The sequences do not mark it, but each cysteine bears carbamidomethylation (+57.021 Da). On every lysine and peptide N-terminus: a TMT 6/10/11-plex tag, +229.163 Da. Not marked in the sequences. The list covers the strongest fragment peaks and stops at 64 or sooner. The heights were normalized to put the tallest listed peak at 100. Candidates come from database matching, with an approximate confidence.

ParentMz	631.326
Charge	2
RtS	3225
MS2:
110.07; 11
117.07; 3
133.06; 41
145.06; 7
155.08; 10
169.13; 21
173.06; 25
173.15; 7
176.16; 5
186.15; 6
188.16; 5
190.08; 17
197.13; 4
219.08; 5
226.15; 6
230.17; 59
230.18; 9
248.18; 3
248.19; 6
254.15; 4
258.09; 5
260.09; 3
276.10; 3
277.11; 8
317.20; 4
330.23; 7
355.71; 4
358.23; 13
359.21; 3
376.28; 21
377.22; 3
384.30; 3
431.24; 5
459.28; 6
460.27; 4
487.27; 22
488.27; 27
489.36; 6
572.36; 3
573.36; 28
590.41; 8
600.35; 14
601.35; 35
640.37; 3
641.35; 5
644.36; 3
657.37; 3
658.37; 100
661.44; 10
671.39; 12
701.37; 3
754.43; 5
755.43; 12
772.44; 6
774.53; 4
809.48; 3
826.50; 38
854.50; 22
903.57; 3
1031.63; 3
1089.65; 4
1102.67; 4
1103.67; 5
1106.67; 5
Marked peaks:
m/z 117.07: internal-SG-CO
m/z 133.06: y1
m/z 145.06: internal-SG
m/z 155.08: internal-GP
m/z 169.13: internal-PV-CO
m/z 173.06: y2-NH3
m/z 190.08: y2
m/z 197.13: internal-PV
m/z 219.08: internal-MS
m/z 230.17: intact tag
m/z 254.15: internal-GPV
m/z 258.09: internal-MSG-H2O
m/z 260.09: y3-NH3
m/z 276.10: internal-MSG
m/z 277.11: y3
m/z 317.20: b1
m/z 431.24: b2
m/z 460.27: a3
m/z 488.27: b3
m/z 573.36: a4
m/z 601.35: b4
m/z 640.37: b5-H2O
m/z 641.35: b5-NH3
m/z 658.37: b5
m/z 755.43: b6
m/z 826.50: a7
m/z 854.50: b7
ID: SNGLGPVMSGN, very high, 99%
PTMs: only the fixed ones
Intensity explained: 67%
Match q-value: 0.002
Organism: Homo sapiens
Precursor neutral mass: 1260.637 Da
Peptide ends: one end was not made by the enzyme

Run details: Organism(s): Homo sapiens. Digestion was done with trypsin. Spectra were acquired by HCD fragmentation; the instrument was Q Exactive HF.